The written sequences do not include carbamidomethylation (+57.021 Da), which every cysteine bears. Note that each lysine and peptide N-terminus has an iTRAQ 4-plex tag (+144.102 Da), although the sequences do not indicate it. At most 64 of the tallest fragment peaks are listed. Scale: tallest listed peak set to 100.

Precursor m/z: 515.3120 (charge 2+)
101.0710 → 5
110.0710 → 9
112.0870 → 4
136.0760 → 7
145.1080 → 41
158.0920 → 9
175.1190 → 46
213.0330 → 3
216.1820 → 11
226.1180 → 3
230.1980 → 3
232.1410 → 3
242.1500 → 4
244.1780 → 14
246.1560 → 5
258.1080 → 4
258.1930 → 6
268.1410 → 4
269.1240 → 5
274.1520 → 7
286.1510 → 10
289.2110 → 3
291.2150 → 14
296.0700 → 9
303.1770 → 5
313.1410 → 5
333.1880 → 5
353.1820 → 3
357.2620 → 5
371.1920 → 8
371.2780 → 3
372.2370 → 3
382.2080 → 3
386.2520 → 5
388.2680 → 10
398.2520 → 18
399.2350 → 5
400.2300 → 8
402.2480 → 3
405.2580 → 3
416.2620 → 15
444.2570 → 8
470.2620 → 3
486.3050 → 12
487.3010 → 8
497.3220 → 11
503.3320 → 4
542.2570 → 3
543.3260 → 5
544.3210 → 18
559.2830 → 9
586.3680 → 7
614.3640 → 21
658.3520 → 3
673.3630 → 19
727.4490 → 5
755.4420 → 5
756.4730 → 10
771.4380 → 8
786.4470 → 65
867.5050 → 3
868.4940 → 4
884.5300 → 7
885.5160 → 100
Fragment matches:
* 175.1190 = y1
* 303.1770 = y2
* 416.2620 = y3
* 544.3210 = y4
* 673.3630 = y5
* 786.4470 = y6
* 244.1780 = b1
* 357.2620 = b2
* 486.3050 = b3
* 614.3640 = b4
* 727.4490 = b5
* 158.0920 = y1-NH3
* 286.1510 = y2-NH3
* 398.2520 = y3-H2O
* 399.2350 = y3-NH3
* 216.1820 = a1
* 586.3680 = a4
* 353.1820 = int(LEQ-H2O)
* 371.1920 = int(LEQ)
* 101.0710 = imm(Q)
* 112.0870 = imm(R-NH3)
* 145.1080 = tag ion
Best hit: VLEQLQR
ID confidence: very likely, 85%
Could also be: none
Elemental formula: C42[13C]3H80N13[15N]O13
Matched intensity: 51%
Precursor neutral mass: 1028.609 Da
Residues whose order the peaks leave open: none

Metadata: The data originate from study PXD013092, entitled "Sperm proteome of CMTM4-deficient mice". The sample was obtained from Mus musculus. Digested with trypsin. Measured on Q Exactive.